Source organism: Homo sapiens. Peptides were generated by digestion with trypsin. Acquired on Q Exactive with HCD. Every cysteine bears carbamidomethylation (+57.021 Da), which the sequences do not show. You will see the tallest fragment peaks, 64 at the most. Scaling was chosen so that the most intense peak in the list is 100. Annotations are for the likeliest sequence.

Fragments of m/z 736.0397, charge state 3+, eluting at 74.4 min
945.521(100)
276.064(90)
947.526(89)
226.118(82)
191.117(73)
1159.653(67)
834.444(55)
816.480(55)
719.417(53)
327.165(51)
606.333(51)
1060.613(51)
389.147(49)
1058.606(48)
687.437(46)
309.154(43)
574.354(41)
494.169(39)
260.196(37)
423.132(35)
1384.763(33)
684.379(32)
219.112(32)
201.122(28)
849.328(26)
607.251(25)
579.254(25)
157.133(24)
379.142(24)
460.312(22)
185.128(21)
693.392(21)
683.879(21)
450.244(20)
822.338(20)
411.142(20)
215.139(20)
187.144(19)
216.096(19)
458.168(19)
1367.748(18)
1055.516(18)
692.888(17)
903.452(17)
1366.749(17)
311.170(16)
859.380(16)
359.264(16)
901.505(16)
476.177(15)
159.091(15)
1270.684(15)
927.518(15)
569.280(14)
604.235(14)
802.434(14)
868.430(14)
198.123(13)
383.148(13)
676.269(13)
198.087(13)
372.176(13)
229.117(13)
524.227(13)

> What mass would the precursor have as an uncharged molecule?
It comes to 2205.097 Da, via (m/z − 1.00728) × 3.

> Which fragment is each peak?
y8 945.521 | int CD 276.064 | int QP 226.118 | a2 191.117 | y10 1159.653 | y7 816.480 | int PQT 327.165 | int CDL 389.147 | y9 1058.606 | y6 687.437 | int PQT-18 309.154 | y5 574.354 | b4 494.169 | y2 260.196 | int FCD 423.132 | y12 1384.763 | y12-18(2+) 13C 684.379 | b2 219.112 | int LS 201.122 | b5 607.251 | a5 579.254 | b3 379.142 | y4 460.312 | y12(2+) 13C 693.392 | y12-18(2+) 683.879 | b7 822.338 | int TL 215.139 | int TL-28 187.144 | int SQ 216.096 | y12-17 1367.748 | y12(2+) 692.888 | y12-18 1366.749 | y3 359.264 | int CDLS 476.177 | y11-17 1270.684 | y8-18 927.518 | int QP-28 198.123 | b6-18 676.269 | int SQ-18 198.087 | int LEE 372.176 | int DL 229.117

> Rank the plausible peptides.
AFCDLSQPQTLEELNTVLK
Est. probability: 99%
Alternatives: none close

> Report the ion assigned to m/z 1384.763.
It is y12 at m/z 1384.763: the last 12 residues (PQTLEELNTVLK), charge 1+.

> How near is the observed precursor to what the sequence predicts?
Theoretical m/z = 736.0402, thus error = -0.7 ppm.

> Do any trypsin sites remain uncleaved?
Zero.

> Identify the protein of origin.
Lactoperoxidase (LPO, P22079), residues 571 to 589.